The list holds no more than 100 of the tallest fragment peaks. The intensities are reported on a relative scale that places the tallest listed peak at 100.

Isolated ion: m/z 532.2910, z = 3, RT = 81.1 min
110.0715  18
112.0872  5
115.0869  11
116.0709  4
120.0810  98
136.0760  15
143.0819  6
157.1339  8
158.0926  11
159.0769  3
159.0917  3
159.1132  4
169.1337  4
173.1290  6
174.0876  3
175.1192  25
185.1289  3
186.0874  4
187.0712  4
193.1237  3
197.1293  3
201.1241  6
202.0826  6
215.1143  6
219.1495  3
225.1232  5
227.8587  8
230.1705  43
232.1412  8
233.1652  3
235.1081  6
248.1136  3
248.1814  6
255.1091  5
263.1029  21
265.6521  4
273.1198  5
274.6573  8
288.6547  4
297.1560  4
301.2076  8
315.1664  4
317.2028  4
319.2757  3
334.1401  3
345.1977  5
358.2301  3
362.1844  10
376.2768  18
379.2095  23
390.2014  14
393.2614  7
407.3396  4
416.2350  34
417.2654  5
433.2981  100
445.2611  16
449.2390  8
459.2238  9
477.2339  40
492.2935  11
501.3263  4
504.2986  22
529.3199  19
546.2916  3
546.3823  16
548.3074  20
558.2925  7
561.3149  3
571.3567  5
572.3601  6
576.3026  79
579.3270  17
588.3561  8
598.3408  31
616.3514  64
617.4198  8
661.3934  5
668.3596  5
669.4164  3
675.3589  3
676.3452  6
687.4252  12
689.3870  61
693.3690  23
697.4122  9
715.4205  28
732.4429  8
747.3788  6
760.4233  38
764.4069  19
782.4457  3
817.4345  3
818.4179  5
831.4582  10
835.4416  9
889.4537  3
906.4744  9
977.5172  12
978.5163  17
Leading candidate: [TMT6plex]-C[Carbamidomethyl]SVLAAANSIFGR
Certainty: 0.99
Alternatives: none close
Mods: a TMT 6/10/11-plex tag on the N-terminus and carbamidomethylation on C1 | Share of listed intensity explained: 53% | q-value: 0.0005 | Protein match: DNA replication licensing factor Mcm5 (Mcm5, Q9VGW6) | Location: 479-491 | Species: Drosophila melanogaster | Neutral mass: 1593.851 Da | Order not shown by the fragments: none
Labelled peaks:
ion	m/z
R-NH3 immonium	112.0872
internal AA-CO	115.0869
F immonium	120.0810
internal AA	143.0819
internal LA-CO	157.1339
y1-NH3+	158.0926
internal SI-CO	173.1290
internal NS-CO	174.0876
y1+	175.1192
internal LA	185.1289
internal AN	186.0874
internal SI	201.1241
internal NS	202.0826
y2-NH3+	215.1143
tag ion	230.1705
y2+	232.1412
internal ANS-H2O	255.1091
internal ANS	273.1198
internal NSI-H2O	297.1560
internal NSI	315.1664
y3-NH3+	362.1844
y3+	379.2095
b1+	390.2014
a2+	449.2390
b2-H2O+	459.2238
b2+	477.2339
y4+	492.2935
a3+	548.3074
b3-H2O+	558.2925
y5-H2O+	561.3149
b3+	576.3026
y5+	579.3270
a4+	661.3934
y6-H2O+	675.3589
y6-NH3+	676.3452
b4+	689.3870
y6+	693.3690
y7-NH3+	747.3788
b5+	760.4233
y7+	764.4069
y8-H2O+	817.4345
y8-NH3+	818.4179
b6+	831.4582
y8+	835.4416
y9-NH3+	889.4537
y9+	906.4744

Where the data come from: The sample was sourced from Drosophila melanogaster. The sample: extract: iPOND streptavidin pull-down of EdU-labelled nascent chromatin; multiplexed conditions: EdU pulse and thymidine chase replicates. For digestion, trypsin was used. These are HCD spectra.